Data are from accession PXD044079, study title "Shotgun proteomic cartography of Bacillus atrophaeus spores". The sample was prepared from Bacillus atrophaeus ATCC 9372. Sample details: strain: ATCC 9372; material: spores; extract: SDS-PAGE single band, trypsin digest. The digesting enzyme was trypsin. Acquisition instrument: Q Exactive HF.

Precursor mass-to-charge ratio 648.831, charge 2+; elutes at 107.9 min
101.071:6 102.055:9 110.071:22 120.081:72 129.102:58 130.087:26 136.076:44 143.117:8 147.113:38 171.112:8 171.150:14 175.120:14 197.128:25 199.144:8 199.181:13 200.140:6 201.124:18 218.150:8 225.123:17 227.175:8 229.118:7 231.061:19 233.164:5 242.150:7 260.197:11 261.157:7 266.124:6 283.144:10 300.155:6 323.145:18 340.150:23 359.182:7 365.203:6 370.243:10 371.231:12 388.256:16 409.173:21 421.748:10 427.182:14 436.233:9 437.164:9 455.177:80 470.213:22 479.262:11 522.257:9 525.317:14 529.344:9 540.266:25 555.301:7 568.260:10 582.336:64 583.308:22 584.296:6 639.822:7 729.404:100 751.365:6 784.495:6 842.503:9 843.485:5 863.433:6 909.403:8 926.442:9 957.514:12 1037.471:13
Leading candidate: (-17.03)-QLDDIFGHQIK - confident
Modified residues: cyclisation to pyroglutamate on the N-terminus
Calculated mass: 1295.6510 Da
Intensity explained: 75%
Cleavages seen: 9 of 10
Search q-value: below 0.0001
Source protein: Alanine dehydrogenase (BATR1942_13785, A0ABM5M0W5)
Measured neutral mass: 1295.647 Da
Stretches of unproven order: Q1-L2
Ion assignments: 101.071 = immonium Q, 110.071 = immonium H, 120.081 = immonium F, 129.102 = y1-H2O, 130.087 = y1-NH3, 147.113 = y1, 197.128 = a2, 201.124 = internal LD-CO, 225.123 = b2, 229.118 = internal LD, 231.061 = internal DD, 233.164 = internal IF-CO, 242.150 = internal QI, 260.197 = y2, 261.157 = internal IF, 266.124 = internal HQ, 323.145 = internal GHQ, 340.150 = b3, 365.203 = y6²⁺, 370.243 = y3-H2O, 371.231 = y3-NH3, 388.256 = y3, 421.748 = y7²⁺, 427.182 = a4, 436.233 = internal GHQI, 437.164 = b4-H2O, 455.177 = b4, 470.213 = internal FGHQ, 479.262 = y8²⁺, 525.317 = y4, 540.266 = a5, 568.260 = b5, 582.336 = y5, 639.822 = parent-H2O²⁺, 729.404 = y6, 909.403 = b8, 957.514 = y8, 1037.471 = b9